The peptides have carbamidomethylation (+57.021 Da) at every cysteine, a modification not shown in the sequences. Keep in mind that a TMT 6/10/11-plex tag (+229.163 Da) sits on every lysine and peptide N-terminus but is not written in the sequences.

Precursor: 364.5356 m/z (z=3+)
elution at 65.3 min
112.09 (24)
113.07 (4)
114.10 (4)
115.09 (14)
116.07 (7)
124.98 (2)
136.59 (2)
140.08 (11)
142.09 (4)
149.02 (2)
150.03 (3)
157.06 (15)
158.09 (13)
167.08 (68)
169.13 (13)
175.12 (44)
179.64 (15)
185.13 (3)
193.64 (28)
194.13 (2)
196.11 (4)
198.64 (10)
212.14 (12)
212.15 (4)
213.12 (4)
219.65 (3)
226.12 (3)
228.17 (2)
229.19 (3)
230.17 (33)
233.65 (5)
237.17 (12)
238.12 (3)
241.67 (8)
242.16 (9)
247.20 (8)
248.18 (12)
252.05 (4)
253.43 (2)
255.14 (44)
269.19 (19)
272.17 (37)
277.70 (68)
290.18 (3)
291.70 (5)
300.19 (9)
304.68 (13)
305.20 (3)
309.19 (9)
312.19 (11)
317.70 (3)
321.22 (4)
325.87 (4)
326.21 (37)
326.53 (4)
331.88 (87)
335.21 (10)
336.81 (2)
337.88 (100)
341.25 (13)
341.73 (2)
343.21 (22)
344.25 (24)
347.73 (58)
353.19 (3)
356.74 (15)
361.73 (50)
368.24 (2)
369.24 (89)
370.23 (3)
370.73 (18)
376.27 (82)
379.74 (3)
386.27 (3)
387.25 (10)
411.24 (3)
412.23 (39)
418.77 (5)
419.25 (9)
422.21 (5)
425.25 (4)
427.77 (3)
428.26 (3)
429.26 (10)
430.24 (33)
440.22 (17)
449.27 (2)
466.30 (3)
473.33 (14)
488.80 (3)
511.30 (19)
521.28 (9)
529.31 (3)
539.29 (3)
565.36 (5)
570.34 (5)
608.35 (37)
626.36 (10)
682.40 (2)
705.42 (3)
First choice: RPVS(ph)APR [99%]
Modified residues: phosphorylation on S4 | Mass error: -0.1 ppm | Matched intensity: 36% | Backbone bonds with an ion: 6 of 6 | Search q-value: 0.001 | Observed mass: 1090.585 Da | Stretches of unproven order: none
Annotated peaks: parent-H3PO4+++ at 331.88, b5-H3PO4++ at 361.73, y1 at 175.12, y2-NH3 at 255.14, y4-H3PO4 at 412.23, b4-H3PO4++ at 326.21, y2 at 272.17, y6-H3PO4 at 608.35, whole tag at 230.17, b1++ at 193.64, immonium R-NH3 at 112.09, y3 at 343.21, y5-H3PO4 at 511.30, y6-H3PO4++ at 304.68, y1-NH3 at 158.09, b2++ at 242.16, b3++ at 291.70, b3-NH3 at 565.36, b2-NH3++ at 233.65, b1 at 386.27, b2-NH3 at 466.30, y2++ at 136.59

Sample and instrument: In terms of species, the sample is from Chlamydomonas reinhardtii. Recorded for this sample: method: TMT 6-plex, Q Exactive Plus. The peptides come from proteins digested with trypsin. For these spectra the fragmentation method was HCD.